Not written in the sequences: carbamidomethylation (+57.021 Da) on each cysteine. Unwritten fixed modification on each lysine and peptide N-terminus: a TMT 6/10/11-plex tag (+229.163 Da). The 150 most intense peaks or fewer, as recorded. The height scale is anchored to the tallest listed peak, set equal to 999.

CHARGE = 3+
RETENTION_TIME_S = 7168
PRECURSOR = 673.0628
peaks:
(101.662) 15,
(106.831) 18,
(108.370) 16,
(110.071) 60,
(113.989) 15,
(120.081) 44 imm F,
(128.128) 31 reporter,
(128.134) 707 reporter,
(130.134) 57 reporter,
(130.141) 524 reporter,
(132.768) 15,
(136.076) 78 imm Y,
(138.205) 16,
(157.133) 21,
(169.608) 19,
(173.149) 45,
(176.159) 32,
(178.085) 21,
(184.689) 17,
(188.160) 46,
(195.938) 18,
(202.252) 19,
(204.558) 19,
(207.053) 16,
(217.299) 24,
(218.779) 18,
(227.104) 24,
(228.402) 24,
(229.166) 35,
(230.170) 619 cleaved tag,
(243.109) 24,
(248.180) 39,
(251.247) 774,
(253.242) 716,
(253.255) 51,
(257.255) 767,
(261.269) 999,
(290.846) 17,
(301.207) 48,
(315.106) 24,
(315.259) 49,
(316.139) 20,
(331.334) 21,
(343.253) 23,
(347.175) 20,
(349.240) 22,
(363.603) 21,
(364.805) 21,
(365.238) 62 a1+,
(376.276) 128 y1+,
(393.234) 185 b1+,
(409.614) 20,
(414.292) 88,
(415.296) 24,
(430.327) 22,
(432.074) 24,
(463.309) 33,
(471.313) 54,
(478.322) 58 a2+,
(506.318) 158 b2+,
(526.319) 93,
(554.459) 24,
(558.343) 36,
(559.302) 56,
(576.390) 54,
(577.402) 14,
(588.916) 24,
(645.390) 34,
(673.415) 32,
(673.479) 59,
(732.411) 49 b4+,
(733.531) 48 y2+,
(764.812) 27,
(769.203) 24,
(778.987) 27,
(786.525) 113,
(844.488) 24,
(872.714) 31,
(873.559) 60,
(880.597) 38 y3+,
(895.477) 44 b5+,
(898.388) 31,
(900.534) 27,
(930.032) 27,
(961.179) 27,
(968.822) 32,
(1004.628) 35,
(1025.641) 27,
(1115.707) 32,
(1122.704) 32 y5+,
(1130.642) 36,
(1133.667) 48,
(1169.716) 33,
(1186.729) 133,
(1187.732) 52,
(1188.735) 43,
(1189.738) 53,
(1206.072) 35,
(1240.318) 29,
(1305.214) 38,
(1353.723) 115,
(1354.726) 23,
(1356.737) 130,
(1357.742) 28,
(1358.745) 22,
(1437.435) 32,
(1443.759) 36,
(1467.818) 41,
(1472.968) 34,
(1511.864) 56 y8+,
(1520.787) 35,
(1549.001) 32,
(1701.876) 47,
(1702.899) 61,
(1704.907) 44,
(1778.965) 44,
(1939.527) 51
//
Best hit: YLPEYNQFKK
Chance of being right: 90%
Modified residues: only the fixed ones
Precursor error: +0.6 ppm
Explained intensity: 30%
Backbone bonds with an ion: 7 of 9
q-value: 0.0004
Order not fixed by the main ion series: P3-E4, N6-Q7

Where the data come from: Source species: Mytilus galloprovincialis. Experimental condition: run type: fraction series; material: gills; mixed conditions: control, solvent control (acetone) and TDCPP 10 µg/L at 7 and 28 days; extract: high pH reversed-phase peptide fraction; fraction: fraction 7. Digest: trypsin. Analysis was carried out on LTQ Orbitrap Elite.